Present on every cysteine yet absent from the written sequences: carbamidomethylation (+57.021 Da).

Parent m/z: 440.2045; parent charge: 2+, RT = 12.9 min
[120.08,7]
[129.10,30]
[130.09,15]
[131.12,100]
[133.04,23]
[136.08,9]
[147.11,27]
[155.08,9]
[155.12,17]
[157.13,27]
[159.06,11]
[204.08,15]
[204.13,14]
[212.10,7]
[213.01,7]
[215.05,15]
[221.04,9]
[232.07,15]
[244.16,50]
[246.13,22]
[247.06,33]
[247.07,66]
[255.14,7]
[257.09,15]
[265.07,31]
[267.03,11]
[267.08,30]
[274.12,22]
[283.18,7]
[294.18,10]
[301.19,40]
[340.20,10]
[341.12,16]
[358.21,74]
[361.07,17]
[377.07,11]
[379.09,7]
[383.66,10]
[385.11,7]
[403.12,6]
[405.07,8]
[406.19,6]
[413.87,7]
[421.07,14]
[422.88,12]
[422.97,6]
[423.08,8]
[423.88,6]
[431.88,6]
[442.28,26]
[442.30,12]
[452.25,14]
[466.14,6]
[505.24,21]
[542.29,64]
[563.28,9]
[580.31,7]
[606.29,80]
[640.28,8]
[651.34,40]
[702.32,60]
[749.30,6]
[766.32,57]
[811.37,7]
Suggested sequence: LCTM(ox)GPGK (confidence 99%)
Formula: C35H62N10O12S2; Precursor mass error: -5.2 ppm; Cleavages seen: 7 of 7; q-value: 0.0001; Protein's organism: Homo sapiens; Order not shown by the fragments: none
Labelled peaks: y1-H2O at 129.10 | y1-NH3 at 130.09 | immonium C(cam) at 133.04 | y1 at 147.11 | y2 at 204.13 | internal GPG at 212.10 | a2 at 246.13 | b2 at 274.12 | y3-H2O at 283.18 | y3 at 301.19 | y4-H2O at 340.20 | y4 at 358.21 | y7++ at 383.66 | internal CTM(ox)G at 466.14 | y5 at 505.24 | y6-CH4SO at 542.29 | y6 at 606.29 | y7-CH4SO at 702.32 | y7 at 766.32

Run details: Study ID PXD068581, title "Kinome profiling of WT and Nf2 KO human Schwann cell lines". The sample derives from Homo sapiens. Recorded for this sample: strain: hTERT ipn02.3 2lambda Schwann cell line; material: cultured Schwann cells; genotype: NF2 knockout; clone: NF2 knockout clone 3; medium: DMEM with 10% fetal bovine serum; extract: multiplexed kinase inhibitor bead (MIB) enrichment. Digested with trypsin. Spectra were acquired by HCD fragmentation; the instrument was Q Exactive HF.